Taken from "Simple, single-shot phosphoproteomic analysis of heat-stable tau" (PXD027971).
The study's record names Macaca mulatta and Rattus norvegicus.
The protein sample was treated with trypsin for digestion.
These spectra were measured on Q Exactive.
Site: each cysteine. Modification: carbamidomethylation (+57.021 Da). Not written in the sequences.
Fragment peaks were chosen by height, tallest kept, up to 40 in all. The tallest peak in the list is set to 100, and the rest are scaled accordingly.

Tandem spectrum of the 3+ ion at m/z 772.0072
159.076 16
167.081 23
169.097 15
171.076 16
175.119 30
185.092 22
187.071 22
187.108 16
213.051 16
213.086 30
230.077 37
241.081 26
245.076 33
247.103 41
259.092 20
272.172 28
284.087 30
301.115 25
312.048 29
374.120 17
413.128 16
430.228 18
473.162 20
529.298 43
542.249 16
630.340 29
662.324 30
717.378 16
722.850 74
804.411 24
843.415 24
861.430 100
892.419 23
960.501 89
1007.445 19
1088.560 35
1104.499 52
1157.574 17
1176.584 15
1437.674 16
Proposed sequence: KVSDVTSSGVQSFDEEEGDANN
Est. probability: 0.90
PTMs: none
Chemical formula: C93H144N26O43
Precursor mass error: +5.1 ppm
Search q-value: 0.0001
Taxon: Rattus norvegicus
Observed mass: 2313.000 Da
Residues the ladder does not order: K1-D4, S12-D14, E15-A20
Peak identities:
159.076  int EG-CO
169.097  int VS-H2O
187.071  int EG
187.108  int VS
230.077  y2-NH3
241.081  int EE-H2O
245.076  int DE
247.103  y2
259.092  int EE
301.115  y3-NH3
374.120  int DEE
430.228  b4
473.162  y5-NH3
529.298  b5
630.340  b6
717.378  b7
804.411  b8
843.415  b9-H2O
861.430  b9
960.501  b10
1088.560  b11
1157.574  b12-H2O
1437.674  b14